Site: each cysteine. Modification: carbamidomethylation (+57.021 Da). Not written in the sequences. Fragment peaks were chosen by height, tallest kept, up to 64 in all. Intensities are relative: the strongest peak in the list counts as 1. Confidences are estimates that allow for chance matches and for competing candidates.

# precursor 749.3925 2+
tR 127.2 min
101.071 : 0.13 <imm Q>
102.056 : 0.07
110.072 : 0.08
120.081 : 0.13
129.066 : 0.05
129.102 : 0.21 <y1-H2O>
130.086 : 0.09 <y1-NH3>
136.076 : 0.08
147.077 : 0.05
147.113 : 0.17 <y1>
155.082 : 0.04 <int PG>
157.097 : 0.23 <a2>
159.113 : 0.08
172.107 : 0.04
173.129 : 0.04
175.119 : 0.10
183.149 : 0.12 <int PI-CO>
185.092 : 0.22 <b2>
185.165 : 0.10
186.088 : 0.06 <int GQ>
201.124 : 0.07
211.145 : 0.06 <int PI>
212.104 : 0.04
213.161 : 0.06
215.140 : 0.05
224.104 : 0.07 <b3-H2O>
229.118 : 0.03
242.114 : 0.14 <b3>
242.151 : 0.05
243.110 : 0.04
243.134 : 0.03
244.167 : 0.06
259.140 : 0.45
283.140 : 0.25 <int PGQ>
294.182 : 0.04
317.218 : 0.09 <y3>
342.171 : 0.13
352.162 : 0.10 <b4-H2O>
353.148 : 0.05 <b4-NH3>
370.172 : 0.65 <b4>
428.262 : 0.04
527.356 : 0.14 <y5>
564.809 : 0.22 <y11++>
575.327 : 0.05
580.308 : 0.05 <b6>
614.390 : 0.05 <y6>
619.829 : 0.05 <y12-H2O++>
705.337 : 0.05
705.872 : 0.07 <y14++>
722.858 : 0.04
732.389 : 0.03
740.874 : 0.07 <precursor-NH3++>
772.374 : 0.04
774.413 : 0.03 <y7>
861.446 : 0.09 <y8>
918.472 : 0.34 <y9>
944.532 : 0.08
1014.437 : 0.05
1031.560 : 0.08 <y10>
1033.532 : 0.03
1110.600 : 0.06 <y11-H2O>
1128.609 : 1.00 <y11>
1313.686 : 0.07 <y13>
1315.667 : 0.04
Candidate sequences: {"SPGQPIGSCSPLGLK": 0.99}
Modified residues: only the fixed ones
Elemental formula: C64H108N18O21S
Monoisotopic mass: 1496.7657 Da
Explained intensity: 69%
Cleavages seen: 12 of 14
Protein match: tRNA (guanosine(18)-2'-O)-methyltransferase TARBP1 (TARBP1, Q13395)
Protein positions: 435-449
Precursor neutral mass: 1496.770 Da

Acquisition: The sample material stems from Homo sapiens. Sample details: material: cell line; strain: SKOV3IP1. The digestion used trypsin. Frag. method: HCD.